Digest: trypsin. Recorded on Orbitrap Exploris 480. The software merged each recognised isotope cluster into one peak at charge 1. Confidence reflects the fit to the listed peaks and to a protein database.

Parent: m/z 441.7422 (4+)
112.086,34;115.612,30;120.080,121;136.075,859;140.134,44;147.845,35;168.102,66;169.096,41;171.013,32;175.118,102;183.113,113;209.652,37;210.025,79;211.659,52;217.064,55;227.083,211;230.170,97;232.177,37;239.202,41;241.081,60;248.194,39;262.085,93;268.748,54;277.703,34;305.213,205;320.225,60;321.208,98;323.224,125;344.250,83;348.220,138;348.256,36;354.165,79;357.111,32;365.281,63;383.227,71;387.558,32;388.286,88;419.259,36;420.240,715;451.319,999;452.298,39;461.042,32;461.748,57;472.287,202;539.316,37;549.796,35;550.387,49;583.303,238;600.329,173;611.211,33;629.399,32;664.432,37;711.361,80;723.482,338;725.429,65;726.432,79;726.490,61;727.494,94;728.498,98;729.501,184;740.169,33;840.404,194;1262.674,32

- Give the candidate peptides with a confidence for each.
  1. (+304.21)-DYQELM(+15.99)NVK(+304.21) [secure]

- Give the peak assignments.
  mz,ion
451.319,y1+ +K(+304.21)
550.387,y2+ +V
664.432,y3+ +N
420.240,b1+ +(+304.21)-D
583.303,b2+ +Y
711.361,b3+ +Q
840.404,b4+ +E
262.085,internal-M(+15.99)N
136.075,imm. Y
305.213,tag ion

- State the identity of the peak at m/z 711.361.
  Ion: b3+. m/z: 711.361. Corresponds to the first 3 residues (DYQ), charge 1+.

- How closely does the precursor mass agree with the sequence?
  The calculated m/z comes out at 441.7428, for an error of -1.3 ppm.

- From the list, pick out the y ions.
  y1, y2 and y3.

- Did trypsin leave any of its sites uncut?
  None present.